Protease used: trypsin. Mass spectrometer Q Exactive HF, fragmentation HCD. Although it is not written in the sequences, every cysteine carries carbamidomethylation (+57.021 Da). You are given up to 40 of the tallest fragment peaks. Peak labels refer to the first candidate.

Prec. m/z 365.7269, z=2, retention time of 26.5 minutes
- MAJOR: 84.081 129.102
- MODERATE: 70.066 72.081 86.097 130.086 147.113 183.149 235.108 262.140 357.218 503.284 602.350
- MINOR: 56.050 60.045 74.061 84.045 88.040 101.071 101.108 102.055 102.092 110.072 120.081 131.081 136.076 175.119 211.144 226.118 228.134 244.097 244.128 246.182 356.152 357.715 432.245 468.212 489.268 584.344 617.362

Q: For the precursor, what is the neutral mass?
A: First m/z − 1.00728, then × 2: 729.439 Da.

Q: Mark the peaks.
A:
y1	147.11
y2	262.14
y4	432.25
y5	503.28
y6	602.35
b6	584.34
y1-H2O	129.10
y1-NH3	130.09
y2-H2O	244.13
b2-NH3	211.14
a1	101.11
precursor-NH3^2	357.22
int. VAG	228.13
imm V	72.08
imm K-NH3	84.08
imm L/I	86.10
imm D	88.04

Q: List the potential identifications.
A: KVAGLDK
Probability correct: 98%